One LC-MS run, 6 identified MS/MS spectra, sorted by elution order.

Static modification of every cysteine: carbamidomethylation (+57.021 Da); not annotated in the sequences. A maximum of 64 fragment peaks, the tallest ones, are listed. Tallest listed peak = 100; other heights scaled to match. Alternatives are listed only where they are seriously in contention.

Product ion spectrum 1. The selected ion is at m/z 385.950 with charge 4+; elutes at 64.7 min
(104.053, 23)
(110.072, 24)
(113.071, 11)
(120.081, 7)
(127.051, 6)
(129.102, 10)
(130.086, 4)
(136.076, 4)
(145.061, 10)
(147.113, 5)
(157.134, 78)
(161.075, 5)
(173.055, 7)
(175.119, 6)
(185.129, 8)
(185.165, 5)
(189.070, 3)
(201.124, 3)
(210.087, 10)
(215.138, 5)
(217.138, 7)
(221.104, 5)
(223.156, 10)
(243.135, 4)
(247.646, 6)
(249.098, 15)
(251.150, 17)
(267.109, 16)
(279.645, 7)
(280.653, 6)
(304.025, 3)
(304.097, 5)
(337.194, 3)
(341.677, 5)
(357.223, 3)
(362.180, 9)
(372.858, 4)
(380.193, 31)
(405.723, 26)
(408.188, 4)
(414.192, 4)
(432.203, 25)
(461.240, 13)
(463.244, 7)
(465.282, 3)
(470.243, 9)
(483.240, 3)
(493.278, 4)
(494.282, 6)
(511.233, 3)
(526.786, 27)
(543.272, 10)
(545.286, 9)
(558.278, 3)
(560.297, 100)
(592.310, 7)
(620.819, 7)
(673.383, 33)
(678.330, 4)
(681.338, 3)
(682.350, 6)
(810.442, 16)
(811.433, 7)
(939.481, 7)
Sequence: AIDGMLEHLPCRK at M+1
P(correct): 99%
Competing matches: none close
Intensity explained: 78% | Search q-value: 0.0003 | From protein: Glucose-6-phosphate isomerase (pgi, A0AAI8MNU8) | Position in protein: 89-101
Peak labels: y1 = 147.113 | y3 = 463.244 | y4 = 560.297 | y4^2+ = 280.653 | y5 = 673.383 | y5^2+ = 337.194 | y6 = 810.442 | y6^2+ = 405.723 | y7 = 939.481 | y7^2+ = 470.243 | y8^2+ = 526.786 | y9^2+ = 592.310 | y10^2+ = 620.819 | y11^2+ = 678.330 | b2 = 185.129 | y1-H2O = 129.102 | y1-NH3 = 130.086 | y4-NH3 = 543.272 | y7-H2O^2+ = 461.240 | a2 = 157.134 | internal-DG-CO = 145.061 | internal-GM-CO = 161.075 | internal-DG = 173.055 | internal-GM = 189.070 | internal-LE-CO = 215.138 | internal-HL-CO = 223.156 | internal-LE = 243.135 | internal-EH-H2O = 249.098 | internal-HL = 251.150 | internal-EH = 267.109 | internal-DGM = 304.097 | internal-LEH-H2O = 362.180 | internal-LEH = 380.193 | internal-PCR = 414.192 | internal-LEHL = 493.278 | internal-MLEH = 511.233 | imm. M = 104.053 | imm. H = 110.072

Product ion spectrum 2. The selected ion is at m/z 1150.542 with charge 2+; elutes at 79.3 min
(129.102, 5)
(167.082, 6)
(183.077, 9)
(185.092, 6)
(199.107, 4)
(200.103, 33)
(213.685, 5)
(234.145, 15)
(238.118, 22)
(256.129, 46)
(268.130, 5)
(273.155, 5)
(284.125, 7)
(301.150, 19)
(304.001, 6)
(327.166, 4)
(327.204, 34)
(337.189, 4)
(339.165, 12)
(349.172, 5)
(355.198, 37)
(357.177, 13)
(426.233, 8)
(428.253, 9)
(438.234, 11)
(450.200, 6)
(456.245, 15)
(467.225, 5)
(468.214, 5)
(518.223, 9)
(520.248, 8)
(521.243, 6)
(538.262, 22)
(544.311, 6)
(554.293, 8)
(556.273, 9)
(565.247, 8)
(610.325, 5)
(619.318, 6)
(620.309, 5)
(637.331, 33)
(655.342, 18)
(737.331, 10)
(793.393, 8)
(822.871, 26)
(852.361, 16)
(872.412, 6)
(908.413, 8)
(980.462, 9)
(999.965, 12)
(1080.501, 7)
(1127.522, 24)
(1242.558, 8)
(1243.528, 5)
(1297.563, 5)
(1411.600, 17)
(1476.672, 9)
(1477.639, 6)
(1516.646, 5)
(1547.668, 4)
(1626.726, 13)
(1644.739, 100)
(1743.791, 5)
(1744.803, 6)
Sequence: AQTPSAVPASFDFKDTASEDSK at M+1
P(correct): 99%
Competing matches: none close
Intensity explained: 72% | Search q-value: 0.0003 | From protein: Uncharacterized protein (HCBAA847_1766, A0AAI8MPG8) | Position in protein: 115-136
Peak labels: y2 = 234.145 | y3 = 349.172 | y5 = 565.247 | y7 = 737.331 | y8 = 852.361 | y9 = 980.462 | y10 = 1127.522 | y11 = 1242.558 | y15 = 1644.739 | y15^2+ = 822.871 | y16 = 1743.791 | y16^2+ = 872.412 | y19^2+ = 999.965 | b2 = 200.103 | b3 = 301.150 | b6 = 556.273 | b7 = 655.342 | y1-H2O = 129.102 | y15-H2O = 1626.726 | b2-NH3 = 183.077 | b3-NH3 = 284.125 | b5-H2O = 467.225 | b5-NH3 = 468.214 | b6-H2O = 538.262 | b7-H2O = 637.331 | a3 = 273.155 | internal-PS-H2O = 167.082 | internal-PS = 185.092 | internal-TP = 199.107 | internal-PSA-H2O = 238.118 | internal-PSA = 256.129 | internal-QTP = 327.166 | internal-PSAV = 355.198 | internal-TPSA = 357.177 | internal-PASFD = 518.223 | y16 isotope = 1744.803

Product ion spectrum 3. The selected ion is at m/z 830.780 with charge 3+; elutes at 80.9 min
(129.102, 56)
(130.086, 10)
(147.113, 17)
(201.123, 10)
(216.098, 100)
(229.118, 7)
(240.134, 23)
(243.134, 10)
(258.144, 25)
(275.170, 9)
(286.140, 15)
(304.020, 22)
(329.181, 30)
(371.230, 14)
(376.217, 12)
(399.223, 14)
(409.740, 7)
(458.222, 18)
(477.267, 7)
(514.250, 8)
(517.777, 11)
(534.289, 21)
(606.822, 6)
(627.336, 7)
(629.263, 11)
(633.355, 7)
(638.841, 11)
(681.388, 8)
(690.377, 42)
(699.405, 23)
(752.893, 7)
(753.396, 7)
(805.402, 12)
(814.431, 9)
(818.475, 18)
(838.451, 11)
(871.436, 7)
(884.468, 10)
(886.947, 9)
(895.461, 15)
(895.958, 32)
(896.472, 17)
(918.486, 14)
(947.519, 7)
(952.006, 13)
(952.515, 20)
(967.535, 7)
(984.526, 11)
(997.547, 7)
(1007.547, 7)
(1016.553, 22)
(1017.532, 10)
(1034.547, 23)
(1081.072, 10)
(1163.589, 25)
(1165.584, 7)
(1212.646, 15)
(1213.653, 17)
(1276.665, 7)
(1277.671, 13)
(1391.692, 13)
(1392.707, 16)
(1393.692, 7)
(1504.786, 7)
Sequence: TNIEKLN(deam)GIIDIESEKGVGTTQK at M+2
P(correct): 90%
Competing matches: none close
Intensity explained: 80% | From protein: histidine kinase (cheA, A0AAI8QHY6) | Position in protein: 475-497
Peak labels: y1 = 147.113 | y2 = 275.170 | y3 = 376.217 | y4 = 477.267 | y5 = 534.289 | y6 = 633.355 | y7 = 690.377 | y8 = 818.475 | y8^2+ = 409.740 | y9 = 947.519 | y10 = 1034.547 | y10^2+ = 517.777 | y11 = 1163.589 | y12 = 1276.665 | y12^2+ = 638.841 | y13 = 1391.692 | y14 = 1504.786 | y14^2+ = 752.893 | y17^2+ = 895.461 | y18^2+ = 952.006 | b2 = 216.098 | b3 = 329.181 | b4 = 458.222 | b6 = 699.405 | b7 = 814.431 | b9 = 984.526 | b11 = 1212.646 | b11^2+ = 606.822 | y1-H2O = 129.102 | y1-NH3 = 130.086 | y2-NH3 = 258.144 | y10-NH3 = 1017.532 | y17-NH3^2+ = 886.947 | y19-NH3^2+ = 1007.547 | b6-H2O = 681.388 | internal-LN(deam)-CO = 201.123 | internal-LN(deam) = 229.118 | internal-IE = 243.134 | internal-LN(deam)G = 286.140 | internal-IEK = 371.230 | internal-LN(deam)GI = 399.223 | y14^2+ isotope = 753.396 | y17^2+ isotope = 895.958 | y18^2+ isotope = 952.515 | b11 isotope = 1213.653 | y12 isotope = 1277.671 | y13 isotope = 1392.707

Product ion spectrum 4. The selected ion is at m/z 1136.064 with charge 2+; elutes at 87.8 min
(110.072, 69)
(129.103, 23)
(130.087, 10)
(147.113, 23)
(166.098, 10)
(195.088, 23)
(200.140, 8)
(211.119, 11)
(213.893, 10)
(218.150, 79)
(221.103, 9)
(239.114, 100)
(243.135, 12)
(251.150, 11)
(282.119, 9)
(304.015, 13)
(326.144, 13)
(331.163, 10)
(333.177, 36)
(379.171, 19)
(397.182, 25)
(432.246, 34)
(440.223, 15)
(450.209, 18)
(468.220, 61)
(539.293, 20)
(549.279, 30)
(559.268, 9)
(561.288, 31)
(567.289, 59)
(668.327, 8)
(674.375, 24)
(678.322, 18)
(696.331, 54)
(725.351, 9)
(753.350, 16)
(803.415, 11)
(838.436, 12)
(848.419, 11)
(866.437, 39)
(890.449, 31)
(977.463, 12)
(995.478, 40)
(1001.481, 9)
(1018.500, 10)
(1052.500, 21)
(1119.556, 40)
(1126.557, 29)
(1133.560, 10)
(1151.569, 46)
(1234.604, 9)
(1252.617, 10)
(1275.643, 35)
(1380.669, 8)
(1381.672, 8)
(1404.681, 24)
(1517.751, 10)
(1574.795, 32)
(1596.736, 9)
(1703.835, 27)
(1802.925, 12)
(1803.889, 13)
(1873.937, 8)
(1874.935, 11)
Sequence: HTSAAVEGLEGVTQSELEVDAK at M+1
P(correct): 99%
Competing matches: none close
Intensity explained: 91% | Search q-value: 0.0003
Peak labels: y1 = 147.113 | y2 = 218.150 | y3 = 333.177 | y4 = 432.246 | y5 = 561.288 | y6 = 674.375 | y7 = 803.415 | y8 = 890.449 | y9 = 1018.500 | y10 = 1119.556 | y12 = 1275.643 | y13 = 1404.681 | y15 = 1574.795 | y16 = 1703.835 | y18 = 1873.937 | b2 = 239.114 | b3 = 326.144 | b4 = 397.182 | b5 = 468.220 | b6 = 567.289 | b7 = 696.331 | b8 = 753.350 | b9 = 866.437 | b10 = 995.478 | b11 = 1052.500 | b12 = 1151.569 | b13 = 1252.617 | b14 = 1380.669 | b16 = 1596.736 | y1-H2O = 129.103 | y1-NH3 = 130.087 | y2-H2O = 200.140 | y9-NH3 = 1001.481 | b2-H2O = 221.103 | b4-H2O = 379.171 | b5-H2O = 450.209 | b6-H2O = 549.279 | b7-H2O = 678.322 | b9-H2O = 848.419 | b10-H2O = 977.463 | b12-H2O = 1133.560 | b13-H2O = 1234.604 | b15-H2O^2+ = 725.351 | a2 = 211.119 | a5 = 440.223 | a6 = 539.293 | a9 = 838.436 | precursor-H2O^2+ = 1126.557 | internal-LE = 243.135 | internal-TSAA = 331.163 | imm. H = 110.072 | b14 isotope = 1381.672 | y18 isotope = 1874.935

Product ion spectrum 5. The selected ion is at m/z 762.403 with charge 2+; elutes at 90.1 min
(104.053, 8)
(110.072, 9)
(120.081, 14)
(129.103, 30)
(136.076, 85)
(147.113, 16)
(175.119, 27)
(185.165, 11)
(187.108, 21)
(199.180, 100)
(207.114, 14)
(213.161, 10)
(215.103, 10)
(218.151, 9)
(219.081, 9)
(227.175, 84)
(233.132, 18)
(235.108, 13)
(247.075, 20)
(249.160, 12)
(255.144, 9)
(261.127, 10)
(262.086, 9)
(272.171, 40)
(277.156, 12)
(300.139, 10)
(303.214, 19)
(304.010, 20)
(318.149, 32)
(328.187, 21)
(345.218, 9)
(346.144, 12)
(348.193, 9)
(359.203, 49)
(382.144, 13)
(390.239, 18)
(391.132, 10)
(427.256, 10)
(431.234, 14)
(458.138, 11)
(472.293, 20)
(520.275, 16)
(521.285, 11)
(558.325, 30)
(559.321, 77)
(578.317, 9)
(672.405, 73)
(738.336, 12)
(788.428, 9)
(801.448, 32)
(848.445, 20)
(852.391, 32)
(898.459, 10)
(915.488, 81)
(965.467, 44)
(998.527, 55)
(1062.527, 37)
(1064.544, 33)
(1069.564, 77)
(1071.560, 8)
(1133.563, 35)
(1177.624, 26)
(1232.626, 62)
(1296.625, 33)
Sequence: ILYAM(ox)NELSLSPR at M+1
P(correct): 99%
Competing matches: none close
Intensity explained: 65% | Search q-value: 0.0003 | From protein: DNA gyrase subunit A (gyrA, A0ABN0BA72) | Position in protein: 49-61
Peak labels: y1 = 175.119 | y2 = 272.171 | y3 = 359.203 | y4 = 472.293 | y5 = 559.321 | y6 = 672.405 | y7 = 801.448 | y8 = 915.488 | y9 = 1062.527 | y10 = 1133.563 | y11 = 1296.625 | b2 = 227.175 | b3 = 390.239 | y2-NH3 = 255.144 | y8-NH3 = 898.459 | y9-CH4SO = 998.527 | y10-CH4SO = 1069.564 | y11-CH4SO = 1232.626 | a2 = 199.180 | internal-YA-CO = 207.114 | internal-AM(ox) = 219.081 | internal-YA = 235.108 | internal-LY-CO = 249.160 | internal-M(ox)N = 262.086 | internal-LY = 277.156 | internal-LYA = 348.193 | internal-YAM(ox) = 382.144 | internal-M(ox)NE = 391.132 | imm. M = 104.053 | imm. Y = 136.076

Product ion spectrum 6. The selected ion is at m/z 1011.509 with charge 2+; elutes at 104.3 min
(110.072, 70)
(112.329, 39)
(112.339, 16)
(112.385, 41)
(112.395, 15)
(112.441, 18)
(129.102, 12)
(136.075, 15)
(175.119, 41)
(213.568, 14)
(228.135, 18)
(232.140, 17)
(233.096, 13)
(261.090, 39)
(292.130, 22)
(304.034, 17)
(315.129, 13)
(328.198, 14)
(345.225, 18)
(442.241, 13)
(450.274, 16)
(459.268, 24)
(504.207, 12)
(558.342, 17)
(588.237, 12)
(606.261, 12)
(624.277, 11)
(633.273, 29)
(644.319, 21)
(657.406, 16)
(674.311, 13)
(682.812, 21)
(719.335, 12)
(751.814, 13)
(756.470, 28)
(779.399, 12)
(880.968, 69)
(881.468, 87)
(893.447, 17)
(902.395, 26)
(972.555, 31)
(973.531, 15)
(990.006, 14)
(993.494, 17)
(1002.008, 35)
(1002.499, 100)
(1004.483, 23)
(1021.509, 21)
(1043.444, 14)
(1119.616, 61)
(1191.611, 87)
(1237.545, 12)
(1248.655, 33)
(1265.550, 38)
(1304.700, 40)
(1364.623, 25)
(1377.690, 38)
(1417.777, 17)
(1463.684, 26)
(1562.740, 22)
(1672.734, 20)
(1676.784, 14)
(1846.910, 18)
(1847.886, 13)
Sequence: MEINREEFSEVVVNIGR at M+1
P(correct): 99%
Competing matches: none close
Intensity explained: 59% | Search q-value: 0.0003 | From protein: Small ribosomal subunit protein uS5 (rpsE, A0AAI8MLE8) | Position in protein: 1-17
Peak labels: y1 = 175.119 | y2 = 232.140 | y3 = 345.225 | y4 = 459.268 | y5 = 558.342 | y6 = 657.406 | y7 = 756.470 | y9 = 972.555 | y10 = 1119.616 | y11 = 1248.655 | y12 = 1377.690 | y15^2+ = 880.968 | b2 = 261.090 | b5 = 644.319 | b7 = 902.395 | b10 = 1265.550 | b10^2+ = 633.273 | b11 = 1364.623 | b11^2+ = 682.812 | b12 = 1463.684 | b13 = 1562.740 | b14 = 1676.784 | b16 = 1846.910 | y3-NH3 = 328.198 | y4-NH3 = 442.241 | b10-H2O^2+ = 624.277 | a2 = 233.096 | a10 = 1237.545 | precursor-H2O^2+ = 1002.008 | precursor-NH3^2+ = 1002.499 | internal-IN = 228.135 | y15^2+ isotope = 881.468

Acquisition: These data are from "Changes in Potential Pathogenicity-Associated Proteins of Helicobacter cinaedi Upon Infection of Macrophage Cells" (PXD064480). Sample source (organism): Helicobacter cinaedi CCUG 18818 = ATCC BAA-847. Conditions of this sample: strain: ATCC BAA-847. The enzyme used for digestion was trypsin. Spectrometer: Q Exactive HF.